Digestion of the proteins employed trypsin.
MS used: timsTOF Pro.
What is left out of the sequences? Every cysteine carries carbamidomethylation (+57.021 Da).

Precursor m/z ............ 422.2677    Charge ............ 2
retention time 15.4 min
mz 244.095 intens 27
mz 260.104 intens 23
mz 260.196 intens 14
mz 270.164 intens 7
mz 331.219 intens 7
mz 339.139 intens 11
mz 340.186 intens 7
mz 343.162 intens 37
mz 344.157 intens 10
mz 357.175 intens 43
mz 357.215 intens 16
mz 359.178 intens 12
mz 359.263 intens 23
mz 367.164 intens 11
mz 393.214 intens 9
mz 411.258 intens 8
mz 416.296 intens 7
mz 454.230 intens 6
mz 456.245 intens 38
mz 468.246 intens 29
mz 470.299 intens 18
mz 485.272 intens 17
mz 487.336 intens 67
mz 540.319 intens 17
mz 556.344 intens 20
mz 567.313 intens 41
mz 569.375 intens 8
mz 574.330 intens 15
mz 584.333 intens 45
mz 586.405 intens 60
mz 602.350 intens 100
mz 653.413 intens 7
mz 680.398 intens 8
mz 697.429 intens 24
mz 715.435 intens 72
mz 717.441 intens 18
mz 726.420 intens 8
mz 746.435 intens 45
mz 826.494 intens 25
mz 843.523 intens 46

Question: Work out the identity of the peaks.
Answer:
int DQ	244.095
y2	260.196
b3-NH3	340.186
int DQV	343.162
int IDQ	357.175
b3	357.215
y3	359.263
int IDQV	456.245
b4-NH3	468.246
y4-NH3	470.299
b4	485.272
a5	556.344
b5-NH3	567.313
b5	584.333
y5	602.350
b6-NH3	680.398
b6	697.429
y6	715.435

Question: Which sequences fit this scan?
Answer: KIDQVLK
Conf.: firm